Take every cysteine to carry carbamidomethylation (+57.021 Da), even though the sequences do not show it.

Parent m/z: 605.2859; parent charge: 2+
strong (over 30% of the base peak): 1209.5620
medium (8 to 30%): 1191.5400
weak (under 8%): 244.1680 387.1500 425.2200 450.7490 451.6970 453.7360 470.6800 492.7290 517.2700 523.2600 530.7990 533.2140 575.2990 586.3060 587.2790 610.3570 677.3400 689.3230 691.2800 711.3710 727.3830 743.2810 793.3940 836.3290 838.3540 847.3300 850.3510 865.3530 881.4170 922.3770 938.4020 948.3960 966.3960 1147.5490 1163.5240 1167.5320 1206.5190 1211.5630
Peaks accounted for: 244.1680 is y2 +PK | 677.3400 is y7 | 533.2140 is b4 | 691.2800 is b6 +SA | 865.3530 is b8 +SS | 966.3960 is b9 +T | 847.3300 is b8-H2O | 948.3960 is b9-H2O | 938.4020 is a9 | 1209.5620 is precursor
Best candidate: TRCDSASSTPK
Probability: 90%
Mods: only the fixed ones
Monoisotopic mass: 1208.5456 Da
Error: +9.7 ppm
Explained intensity: 62%
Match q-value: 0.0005
Protein: Rap1 GTPase-activating protein 2 (Rap1gap2, Q5SVL6)
Observed mass: 1208.557 Da

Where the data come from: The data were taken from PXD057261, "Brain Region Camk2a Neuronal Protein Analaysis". The sample was obtained from Mus musculus. Proteins were proteolysed with trypsin. Measurements were performed with timsTOF Pro as the instrument.